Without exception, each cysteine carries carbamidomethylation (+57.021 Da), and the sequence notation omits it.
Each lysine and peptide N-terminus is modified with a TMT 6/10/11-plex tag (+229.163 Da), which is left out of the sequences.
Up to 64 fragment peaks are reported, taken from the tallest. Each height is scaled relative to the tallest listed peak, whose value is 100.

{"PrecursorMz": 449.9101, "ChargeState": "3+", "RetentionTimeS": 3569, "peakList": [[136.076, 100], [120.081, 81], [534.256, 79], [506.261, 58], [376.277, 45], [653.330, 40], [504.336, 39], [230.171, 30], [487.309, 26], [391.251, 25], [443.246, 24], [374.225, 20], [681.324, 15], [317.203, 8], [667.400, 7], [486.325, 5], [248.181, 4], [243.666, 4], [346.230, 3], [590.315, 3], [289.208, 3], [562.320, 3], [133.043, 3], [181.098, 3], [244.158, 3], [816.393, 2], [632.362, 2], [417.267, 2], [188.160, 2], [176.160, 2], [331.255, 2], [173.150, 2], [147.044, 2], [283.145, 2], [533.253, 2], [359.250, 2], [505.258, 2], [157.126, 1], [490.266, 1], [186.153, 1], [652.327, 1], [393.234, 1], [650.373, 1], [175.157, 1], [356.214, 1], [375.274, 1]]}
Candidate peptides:
- SGCFYQK | almost certain, 99%
Elemental formula: C55[13C]8H96N12[15N]2O16S
Monoisotopic mass: 1346.7059 Da
Mass error: +1.9 ppm
Explained intensity: 86%
Cleavages seen: 6 of 6
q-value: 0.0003
Source protein: Myelin-associated oligodendrocyte basic protein (Mobp, Q9D2P8)
Position in protein: 49-55
Precursor neutral mass: 1346.708 Da
Fragment assignments:
mz,ion
376.277,y(1)
504.336,y(2)
667.400,y(3)
317.203,b(1)
374.225,b(2)
534.256,b(3)
681.324,b(4)
359.250,y(1)-NH3
486.325,y(2)-H2O
487.309,y(2)-NH3
244.158,y(2)-NH3 2+
650.373,y(3)-NH3
356.214,b(2)-H2O
289.208,a(1)
346.230,a(2)
506.261,a(3)
653.330,a(4)
120.081,immonium F
133.043,immonium C(cam)
136.076,immonium Y
230.171,cleaved tag

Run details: The biological material was derived from Mus musculus. The sample: material: spinal cord, Triton X-100 insoluble fraction; extract: 0.5% Triton X-100 insoluble fraction. Proteolytic enzyme: trypsin. Spectra from Orbitrap Fusion Lumos.